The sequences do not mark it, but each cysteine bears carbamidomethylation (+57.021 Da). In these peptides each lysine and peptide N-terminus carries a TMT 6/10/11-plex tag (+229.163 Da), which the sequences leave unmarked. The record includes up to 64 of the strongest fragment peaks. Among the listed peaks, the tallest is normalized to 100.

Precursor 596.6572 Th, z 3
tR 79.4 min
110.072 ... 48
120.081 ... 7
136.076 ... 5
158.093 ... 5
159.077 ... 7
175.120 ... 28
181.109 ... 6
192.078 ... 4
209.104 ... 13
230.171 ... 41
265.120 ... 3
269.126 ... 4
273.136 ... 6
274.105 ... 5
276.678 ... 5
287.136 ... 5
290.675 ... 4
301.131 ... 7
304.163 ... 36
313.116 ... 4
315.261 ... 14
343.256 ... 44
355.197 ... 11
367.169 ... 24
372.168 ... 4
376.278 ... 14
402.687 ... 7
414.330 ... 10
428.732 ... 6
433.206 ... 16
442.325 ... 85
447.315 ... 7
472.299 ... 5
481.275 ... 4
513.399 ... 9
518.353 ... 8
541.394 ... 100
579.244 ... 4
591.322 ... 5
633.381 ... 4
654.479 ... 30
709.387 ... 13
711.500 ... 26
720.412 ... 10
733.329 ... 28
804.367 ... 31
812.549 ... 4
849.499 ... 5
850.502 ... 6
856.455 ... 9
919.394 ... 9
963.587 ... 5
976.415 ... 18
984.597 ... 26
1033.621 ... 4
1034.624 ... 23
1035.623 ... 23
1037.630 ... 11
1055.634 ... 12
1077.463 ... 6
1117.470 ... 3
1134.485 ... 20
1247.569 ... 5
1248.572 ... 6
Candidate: LVVLGTGDAHYEER [0.99]
Modifications: only the fixed ones; Chemical formula: C76[13C]4H127N20[15N]O25; Backbone bonds with an ion: 12 of 13; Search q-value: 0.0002; From protein: Glycogen synthase (glgA, B8G1G3); Protein positions: 313-326; Protein's organism: Desulfitobacterium hafniense; Observed mass: 1786.950 Da; Residues the ladder does not order: H10-Y11
Fragment assignments:
110.072 → imm. H
136.076 → imm. Y
158.093 → y1-17
159.077 → int. GT
175.120 → y1
181.109 → int. AH-28
209.104 → int. AH
230.171 → intact tag
273.136 → int. HY-28
274.105 → int. TGD
287.136 → y2-17
301.131 → int. HY
304.163 → y2
315.261 → a1
343.256 → b1
367.169 → y5^2+
372.168 → int. AHY
402.687 → y6^2+
414.330 → a2
433.206 → y3
442.325 → b2
513.399 → a3
541.394 → b3
579.244 → y4-17
654.479 → b4
711.500 → b5
733.329 → y5
804.367 → y6
812.549 → b6
919.394 → y7
976.415 → y8
984.597 → b8
1037.630 → b9-18
1055.634 → b9
1077.463 → y9
1134.485 → y10
1247.569 → y11
1248.572 → y11 isotope

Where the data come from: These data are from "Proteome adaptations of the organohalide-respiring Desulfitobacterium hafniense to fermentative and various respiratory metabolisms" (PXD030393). The sample analysed here came from Desulfitobacterium hafniense DCB-2. The protease here was trypsin. Acquisition details: instrument Orbitrap Fusion Lumos, fragmentation HCD.